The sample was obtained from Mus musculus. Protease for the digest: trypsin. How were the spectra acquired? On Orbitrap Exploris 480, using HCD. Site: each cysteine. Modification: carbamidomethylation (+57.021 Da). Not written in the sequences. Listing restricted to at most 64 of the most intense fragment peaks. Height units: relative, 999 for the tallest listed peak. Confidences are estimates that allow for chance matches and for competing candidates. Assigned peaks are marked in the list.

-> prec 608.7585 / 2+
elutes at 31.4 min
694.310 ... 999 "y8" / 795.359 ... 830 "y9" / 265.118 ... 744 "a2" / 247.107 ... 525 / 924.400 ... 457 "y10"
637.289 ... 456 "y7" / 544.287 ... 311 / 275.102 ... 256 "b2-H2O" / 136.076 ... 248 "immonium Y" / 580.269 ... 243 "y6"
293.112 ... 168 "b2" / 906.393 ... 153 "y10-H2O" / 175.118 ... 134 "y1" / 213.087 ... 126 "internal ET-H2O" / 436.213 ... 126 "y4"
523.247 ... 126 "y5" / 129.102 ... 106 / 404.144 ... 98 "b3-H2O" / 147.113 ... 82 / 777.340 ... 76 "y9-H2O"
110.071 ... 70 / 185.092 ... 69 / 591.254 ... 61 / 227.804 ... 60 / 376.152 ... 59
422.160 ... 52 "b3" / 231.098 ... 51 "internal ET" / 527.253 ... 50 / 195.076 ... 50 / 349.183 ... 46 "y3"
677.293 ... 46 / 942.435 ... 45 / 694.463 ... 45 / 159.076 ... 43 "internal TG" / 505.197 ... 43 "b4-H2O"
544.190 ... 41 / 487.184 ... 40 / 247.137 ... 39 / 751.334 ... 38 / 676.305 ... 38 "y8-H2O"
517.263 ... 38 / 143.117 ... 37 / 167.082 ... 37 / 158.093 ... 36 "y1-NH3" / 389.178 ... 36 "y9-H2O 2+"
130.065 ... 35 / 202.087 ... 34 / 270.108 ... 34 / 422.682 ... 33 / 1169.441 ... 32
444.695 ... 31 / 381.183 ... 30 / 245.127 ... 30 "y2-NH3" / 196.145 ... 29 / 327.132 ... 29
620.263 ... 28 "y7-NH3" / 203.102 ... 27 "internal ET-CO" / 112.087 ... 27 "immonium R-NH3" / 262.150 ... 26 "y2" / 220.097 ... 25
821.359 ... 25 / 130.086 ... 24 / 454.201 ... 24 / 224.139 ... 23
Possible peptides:
  EYETGGGSSSSR 99%
PTMs: none
Formula: C47H73N15O23
Mass error: +1.7 ppm
Explained intensity: 72%
Bond coverage: 10 of 11
Species: Mus musculus
Order not shown by the fragments: E1-Y2